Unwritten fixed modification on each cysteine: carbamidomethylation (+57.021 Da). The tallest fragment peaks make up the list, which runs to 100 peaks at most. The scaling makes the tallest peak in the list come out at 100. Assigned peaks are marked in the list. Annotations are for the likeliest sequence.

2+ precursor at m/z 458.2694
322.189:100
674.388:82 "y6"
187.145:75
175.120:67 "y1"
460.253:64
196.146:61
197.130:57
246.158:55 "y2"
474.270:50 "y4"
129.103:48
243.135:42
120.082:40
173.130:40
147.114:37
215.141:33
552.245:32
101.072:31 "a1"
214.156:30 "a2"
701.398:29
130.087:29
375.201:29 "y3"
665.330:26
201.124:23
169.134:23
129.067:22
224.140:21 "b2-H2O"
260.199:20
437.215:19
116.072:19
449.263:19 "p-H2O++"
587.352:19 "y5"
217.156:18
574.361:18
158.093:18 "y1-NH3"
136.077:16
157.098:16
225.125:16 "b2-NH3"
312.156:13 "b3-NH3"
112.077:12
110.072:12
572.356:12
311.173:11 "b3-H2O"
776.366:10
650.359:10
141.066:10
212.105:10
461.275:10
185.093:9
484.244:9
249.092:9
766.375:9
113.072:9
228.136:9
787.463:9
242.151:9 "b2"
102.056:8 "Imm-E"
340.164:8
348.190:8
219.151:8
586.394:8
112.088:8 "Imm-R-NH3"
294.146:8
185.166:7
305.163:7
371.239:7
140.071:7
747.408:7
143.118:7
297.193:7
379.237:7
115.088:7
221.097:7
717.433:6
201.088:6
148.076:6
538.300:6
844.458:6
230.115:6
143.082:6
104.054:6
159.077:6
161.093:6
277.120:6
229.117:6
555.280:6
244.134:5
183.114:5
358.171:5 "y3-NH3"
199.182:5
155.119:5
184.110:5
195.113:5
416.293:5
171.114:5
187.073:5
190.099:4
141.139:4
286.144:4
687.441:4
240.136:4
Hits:
  QLSLVEAR	99%
Mods: none
Elemental formula: C39H70N12O13
Mass error: +6.2 ppm
Taxon: Candida albicans
Residues whose order the peaks leave open: Q1-L2

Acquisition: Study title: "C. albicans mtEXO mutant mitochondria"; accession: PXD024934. Source species: Candida albicans. The protease used was trypsin. Fragmentation: HCD; instrument: LTQ Orbitrap Elite.